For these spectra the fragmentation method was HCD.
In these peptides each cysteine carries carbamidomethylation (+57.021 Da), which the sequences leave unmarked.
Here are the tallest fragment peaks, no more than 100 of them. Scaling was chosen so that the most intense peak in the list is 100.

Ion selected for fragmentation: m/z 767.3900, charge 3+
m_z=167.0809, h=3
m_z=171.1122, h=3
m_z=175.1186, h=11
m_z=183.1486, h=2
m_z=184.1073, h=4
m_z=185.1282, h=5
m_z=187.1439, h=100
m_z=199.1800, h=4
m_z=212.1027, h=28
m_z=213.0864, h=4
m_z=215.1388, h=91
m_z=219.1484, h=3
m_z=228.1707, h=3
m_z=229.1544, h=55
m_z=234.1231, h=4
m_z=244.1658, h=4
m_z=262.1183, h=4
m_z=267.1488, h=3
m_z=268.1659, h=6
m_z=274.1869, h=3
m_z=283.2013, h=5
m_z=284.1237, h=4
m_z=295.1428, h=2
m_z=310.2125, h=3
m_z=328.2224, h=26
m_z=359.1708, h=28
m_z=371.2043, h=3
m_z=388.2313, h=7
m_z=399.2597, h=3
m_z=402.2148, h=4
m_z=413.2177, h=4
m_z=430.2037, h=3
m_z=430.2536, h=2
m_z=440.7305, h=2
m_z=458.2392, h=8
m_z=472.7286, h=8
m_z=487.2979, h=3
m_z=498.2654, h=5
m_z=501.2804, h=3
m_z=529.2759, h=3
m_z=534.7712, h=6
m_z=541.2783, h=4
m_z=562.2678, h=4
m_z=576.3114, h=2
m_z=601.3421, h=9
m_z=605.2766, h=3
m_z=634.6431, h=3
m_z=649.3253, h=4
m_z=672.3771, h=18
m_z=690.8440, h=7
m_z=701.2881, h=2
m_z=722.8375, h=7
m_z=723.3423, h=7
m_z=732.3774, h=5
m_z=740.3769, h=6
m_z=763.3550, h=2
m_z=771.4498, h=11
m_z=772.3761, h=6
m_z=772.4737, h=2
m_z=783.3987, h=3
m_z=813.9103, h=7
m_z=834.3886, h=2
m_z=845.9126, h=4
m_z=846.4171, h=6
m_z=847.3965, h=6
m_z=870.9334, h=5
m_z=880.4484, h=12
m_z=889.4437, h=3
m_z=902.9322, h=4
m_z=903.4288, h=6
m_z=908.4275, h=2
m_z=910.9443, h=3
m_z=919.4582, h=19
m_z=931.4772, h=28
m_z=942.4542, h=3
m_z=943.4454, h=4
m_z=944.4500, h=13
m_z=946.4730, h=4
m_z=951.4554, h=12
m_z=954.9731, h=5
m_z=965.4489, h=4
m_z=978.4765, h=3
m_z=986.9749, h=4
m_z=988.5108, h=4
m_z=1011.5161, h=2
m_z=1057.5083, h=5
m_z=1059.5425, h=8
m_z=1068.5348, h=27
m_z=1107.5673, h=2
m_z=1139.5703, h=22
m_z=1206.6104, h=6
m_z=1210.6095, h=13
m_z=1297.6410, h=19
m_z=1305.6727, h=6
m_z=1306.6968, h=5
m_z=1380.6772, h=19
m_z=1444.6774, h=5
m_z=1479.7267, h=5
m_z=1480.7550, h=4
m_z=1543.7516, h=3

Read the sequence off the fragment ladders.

The uncharged mass of the precursor at m/z 767.3900 (3+) is 2299.148 Da.

y series read C-terminus first; origin at water plus a proton (19.018):
y1 175.1186: +156.1008 = R
y2 274.1869: +99.0683 = V
y3 388.2313: +114.0444 = N
y4 487.2979: +99.0666 = V
y5 601.3421: +114.0442 = N
y6 672.3771: +71.0350 = A
y7 771.4498: +99.0727 = V
y8 931.4772: +160.0274 = C(+57.02)
y9 1068.5348: +137.0576 = H
y10 1139.5703: +71.0355 = A
y11 1210.6095: +71.0392 = A
y12 1297.6410: +87.0315 = S
y13 1444.6774: +147.0364 = M(+15.99)
y14 1543.7516: +99.0742 = V
Gap from the last y ion to MH+: 756.40 = residues not identified by this step

The b series goes from the N-terminus, and its starting value is a proton (1.007):
b2 215.1388: +214.1315 = tentatively L/I + T, order unknown
b3 328.2224: +113.0836 = L/I
b4 399.2597: +71.0373 = A

The complement of y 1543.7516 lies 358.15 from b 399.2597: residues not identified by this step

Reading, N- to C-terminus: <214.1315>LA<358.15>VM(ox)SAAHCVANVNVR (unresolved stretches are given as masses). Mass does not tell L from I, so L stands for either.

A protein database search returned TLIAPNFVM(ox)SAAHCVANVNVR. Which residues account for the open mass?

TL accounts for the 214.1315 gap (calc. 214.132).
PNF accounts for the 358.15 gap (calc. 358.164).
Peptide mass: 2299.157 Da (calculated).

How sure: 99%
Fragment annotation: y1 (175.1186); y2 (274.1869); y3 (388.2313); y4 (487.2979); y5 (601.3421); y6 (672.3771); y7 (771.4498); y8 (931.4772); y9 (1068.5348); y9^2 (534.7712); y10 (1139.5703); y11 (1210.6095); y12 (1297.6410); y12^2 (649.3253); y13 (1444.6774); y13^2 (722.8375); y14 (1543.7516); y14^2 (772.3761); y15^2 (845.9126); y16^2 (902.9322); y17^2 (951.4554); y18^2 (986.9749); b2 (215.1388); b3 (328.2224); b4 (399.2597); y3-NH3 (371.2043); y13-CH4SO (1380.6772); y13-CH4SO^2 (690.8440); y14-CH4SO^2 (740.3769); y15-CH4SO^2 (813.9103); y16-CH4SO^2 (870.9334); y17-CH4SO^2 (919.4582); y17-H2O^2 (942.4542); y18-CH4SO^2 (954.9731); b3-H2O (310.2125); a2 (187.1439); int VA (171.1122); int PN-CO (184.1073); int IA (185.1282); int PN (212.1027); int NF-CO (234.1231); int NF (262.1183); int PNF (359.1708); int PNFV (458.2392); int PNFVM(ox) (605.2766); y13^2 M+1 (723.3423); y15^2 M+1 (846.4171); y16^2 M+1 (903.4288)